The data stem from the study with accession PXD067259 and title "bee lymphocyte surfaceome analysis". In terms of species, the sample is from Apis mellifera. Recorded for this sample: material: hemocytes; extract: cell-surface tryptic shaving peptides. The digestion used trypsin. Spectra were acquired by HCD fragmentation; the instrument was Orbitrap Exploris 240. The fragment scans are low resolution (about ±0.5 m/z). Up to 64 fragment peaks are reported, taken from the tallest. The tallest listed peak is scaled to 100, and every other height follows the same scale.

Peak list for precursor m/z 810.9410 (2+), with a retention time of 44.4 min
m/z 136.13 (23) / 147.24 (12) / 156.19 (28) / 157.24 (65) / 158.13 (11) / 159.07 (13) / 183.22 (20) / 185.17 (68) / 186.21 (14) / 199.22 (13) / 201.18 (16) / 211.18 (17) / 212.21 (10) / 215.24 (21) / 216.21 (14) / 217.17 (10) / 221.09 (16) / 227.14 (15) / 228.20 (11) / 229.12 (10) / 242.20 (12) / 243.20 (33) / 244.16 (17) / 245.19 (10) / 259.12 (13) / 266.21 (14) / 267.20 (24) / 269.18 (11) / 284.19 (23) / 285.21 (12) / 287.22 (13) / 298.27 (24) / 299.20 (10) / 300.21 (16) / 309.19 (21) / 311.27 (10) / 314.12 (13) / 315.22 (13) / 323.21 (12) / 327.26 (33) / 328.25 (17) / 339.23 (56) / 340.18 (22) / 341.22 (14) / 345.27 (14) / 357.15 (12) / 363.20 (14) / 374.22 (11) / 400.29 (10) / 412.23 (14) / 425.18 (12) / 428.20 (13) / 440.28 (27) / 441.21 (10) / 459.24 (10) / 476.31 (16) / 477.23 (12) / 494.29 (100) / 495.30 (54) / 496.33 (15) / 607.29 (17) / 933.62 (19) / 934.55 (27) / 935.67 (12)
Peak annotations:
y1 156.19
y2 284.19
y4 494.29
y5 607.29
y8 933.62
b2 185.17
b3 298.27
y2-H2O 266.21
y2-NH3 267.20
y4-H2O 476.31
a2 157.24
Peptide: AIIEGGFPTQLPLQH
How sure: confident, 99%
Other candidates: nothing close
Chemical formula: C75H117N19O21
Precursor mass error: +0.2 ppm
Intensity explained: 31%
Bonds covered: 7 of 14
Source protein: Cytokine-like nuclear factor N-PAC (LOC550663, A0A7M7TFK2)
Species: Apis mellifera
Measured neutral mass: 1619.867 Da
Cleavage: one end was not made by the enzyme
Order not shown by the fragments: A1-I2, E4-F7, P8-Q10, P12-L13